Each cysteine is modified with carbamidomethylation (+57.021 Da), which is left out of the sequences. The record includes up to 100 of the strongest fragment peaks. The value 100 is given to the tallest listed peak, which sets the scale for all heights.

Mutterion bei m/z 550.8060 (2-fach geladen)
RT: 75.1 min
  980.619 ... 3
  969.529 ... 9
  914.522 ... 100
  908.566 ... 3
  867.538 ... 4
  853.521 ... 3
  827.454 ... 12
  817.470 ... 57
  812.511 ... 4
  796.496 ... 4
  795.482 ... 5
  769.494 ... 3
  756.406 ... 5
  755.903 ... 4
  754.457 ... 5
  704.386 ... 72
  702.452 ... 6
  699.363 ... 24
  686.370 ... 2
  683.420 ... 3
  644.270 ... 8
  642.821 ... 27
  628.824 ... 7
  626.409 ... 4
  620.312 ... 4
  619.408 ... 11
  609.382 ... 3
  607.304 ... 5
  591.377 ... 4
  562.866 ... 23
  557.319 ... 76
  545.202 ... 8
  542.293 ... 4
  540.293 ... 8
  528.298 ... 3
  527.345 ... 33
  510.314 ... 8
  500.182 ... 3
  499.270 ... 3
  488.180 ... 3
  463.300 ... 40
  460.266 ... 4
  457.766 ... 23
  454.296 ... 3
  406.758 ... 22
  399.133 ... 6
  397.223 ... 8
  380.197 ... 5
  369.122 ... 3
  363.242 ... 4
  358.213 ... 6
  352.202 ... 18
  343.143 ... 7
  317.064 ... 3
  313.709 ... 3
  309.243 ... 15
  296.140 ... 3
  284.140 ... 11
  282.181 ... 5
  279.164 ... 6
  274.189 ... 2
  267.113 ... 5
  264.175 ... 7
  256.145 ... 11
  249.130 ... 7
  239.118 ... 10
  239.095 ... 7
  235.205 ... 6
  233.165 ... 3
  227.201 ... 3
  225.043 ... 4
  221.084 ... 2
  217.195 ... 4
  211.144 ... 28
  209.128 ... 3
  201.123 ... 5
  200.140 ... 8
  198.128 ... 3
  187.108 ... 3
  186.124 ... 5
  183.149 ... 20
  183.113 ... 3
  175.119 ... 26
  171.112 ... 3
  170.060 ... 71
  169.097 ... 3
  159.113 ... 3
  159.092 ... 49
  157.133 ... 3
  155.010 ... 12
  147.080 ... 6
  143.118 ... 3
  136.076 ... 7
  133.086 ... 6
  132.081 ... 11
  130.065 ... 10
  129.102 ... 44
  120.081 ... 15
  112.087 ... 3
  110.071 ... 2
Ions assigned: 175.119 -> y1 +R, 274.189 -> y2 +V, 460.266 -> y3 +W, 557.319 -> y4 +P, 279.164 -> y4²⁺, 704.386 -> y5 +F, 817.470 -> y6 +L, 914.522 -> y7 +P, 457.766 -> y7²⁺, 284.140 -> b2 +WP, 397.223 -> b3 +L, 540.293 -> y4-NH3, 256.145 -> a2, 542.293 -> parent-NH3²⁺, 358.213 -> int PLF, 112.087 -> R-NH3 immonium, 120.081 -> F immonium, 159.092 -> W immonium
Leading candidate: WPLFPWVR
Reliability: very strong
Other possibilities: none
PTMs: none; Molecular formula: C58H77N13O9; Calculated monoisotopic mass: 1099.5967 Da; Error: +0.7 ppm; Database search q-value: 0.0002

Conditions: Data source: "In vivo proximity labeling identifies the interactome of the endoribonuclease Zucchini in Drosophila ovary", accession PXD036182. This one is from Drosophila melanogaster. Sample conditions: material: ovary; genotype: transgenic Zucchini-TurboID; treatment: bait: Zucchini-TurboID; extract: streptavidin-enriched biotinylated peptides. The protease here was trypsin. Spectra were acquired by HCD fragmentation; the instrument was Orbitrap Eclipse.